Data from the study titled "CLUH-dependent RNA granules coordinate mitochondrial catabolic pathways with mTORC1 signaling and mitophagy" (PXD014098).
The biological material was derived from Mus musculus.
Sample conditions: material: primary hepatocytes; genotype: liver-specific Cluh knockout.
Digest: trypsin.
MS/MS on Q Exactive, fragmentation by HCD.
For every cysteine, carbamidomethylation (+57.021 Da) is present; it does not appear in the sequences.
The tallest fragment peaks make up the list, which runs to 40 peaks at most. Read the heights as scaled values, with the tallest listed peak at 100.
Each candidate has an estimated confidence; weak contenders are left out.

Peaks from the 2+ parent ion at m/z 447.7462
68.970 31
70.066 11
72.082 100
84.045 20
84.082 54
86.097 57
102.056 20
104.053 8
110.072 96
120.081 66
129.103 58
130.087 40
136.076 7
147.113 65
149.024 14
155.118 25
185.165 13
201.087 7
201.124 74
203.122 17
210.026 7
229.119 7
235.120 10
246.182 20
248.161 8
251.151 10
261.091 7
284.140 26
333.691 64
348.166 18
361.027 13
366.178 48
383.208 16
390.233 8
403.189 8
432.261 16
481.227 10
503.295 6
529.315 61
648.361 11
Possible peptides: {"N[+0.9840]IHPWVK": "99%"}
Chemical formula: C43H63N11O10 | Error: +2.1 ppm | Share of listed intensity explained: 74% | Cleavages seen: 6 of 6 | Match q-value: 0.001 | Protein's organism: Mus musculus | Observed mass: 893.478 Da
Assignments: 70.066 (Imm-P), 72.082 (Imm-V), 84.082 (Imm-K-NH3), 86.097 (Imm-L/I), 110.072 (Imm-H), 129.103 (y1-H2O), 130.087 (y1-NH3), 147.113 (y1), 201.124 (a2), 229.119 (b2), 235.120 (int HP), 246.182 (y2), 251.151 (int IH), 284.140 (int PW), 333.691 (y5^2), 348.166 (b3-H2O), 366.178 (b3), 383.208 (int PWV), 390.233 (y6^2), 432.261 (y3), 529.315 (y4)